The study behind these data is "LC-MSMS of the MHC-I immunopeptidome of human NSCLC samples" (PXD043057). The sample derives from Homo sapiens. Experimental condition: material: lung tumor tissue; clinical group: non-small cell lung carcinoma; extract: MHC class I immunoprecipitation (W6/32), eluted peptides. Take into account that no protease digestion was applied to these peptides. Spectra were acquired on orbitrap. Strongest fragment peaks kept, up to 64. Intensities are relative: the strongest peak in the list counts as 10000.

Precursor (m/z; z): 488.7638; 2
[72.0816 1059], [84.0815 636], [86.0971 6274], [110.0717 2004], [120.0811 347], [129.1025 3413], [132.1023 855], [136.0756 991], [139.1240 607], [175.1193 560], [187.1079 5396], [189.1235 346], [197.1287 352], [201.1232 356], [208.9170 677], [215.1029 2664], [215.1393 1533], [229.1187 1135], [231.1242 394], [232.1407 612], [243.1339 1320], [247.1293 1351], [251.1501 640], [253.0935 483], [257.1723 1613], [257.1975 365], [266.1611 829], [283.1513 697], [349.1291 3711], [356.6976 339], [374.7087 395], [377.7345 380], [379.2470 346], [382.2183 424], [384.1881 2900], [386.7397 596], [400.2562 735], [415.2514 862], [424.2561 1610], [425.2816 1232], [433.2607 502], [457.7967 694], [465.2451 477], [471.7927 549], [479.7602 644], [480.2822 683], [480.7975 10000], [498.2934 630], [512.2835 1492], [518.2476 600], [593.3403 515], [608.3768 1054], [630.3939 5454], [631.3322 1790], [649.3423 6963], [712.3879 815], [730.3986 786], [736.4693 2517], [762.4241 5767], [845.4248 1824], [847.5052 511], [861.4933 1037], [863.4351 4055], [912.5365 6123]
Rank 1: DVIHKHDL
Chance of being right: 0.99
Modified residues: none
Formula: C43H69N13O13
Monoisotopic mass: 975.5138 Da
Mass error: -0.7 ppm
Intensity explained: 47%
Bonds covered: 7 of 7
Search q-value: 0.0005
Peaks accounted for: 72.0816 immonium V, 84.0815 immonium K-17, 86.0971 immonium L/I, 110.0717 immonium H, 132.1023 y1, 187.1079 a2, 215.1029 b2, 229.1187 y2-18, 247.1293 y2, 251.1501 internal IH, 253.0935 internal HD, 266.1611 internal HK, 356.6976 b6-18(2+), 379.2470 internal IHK, 384.1881 y3, 465.2451 b4, 479.7602 p-18(2+), 512.2835 y4, 518.2476 internal HKHD, 593.3403 b5, 631.3322 y5-18, 649.3423 y5, 712.3879 b6-18, 730.3986 b6, 762.4241 y6, 845.4248 b7, 861.4933 y7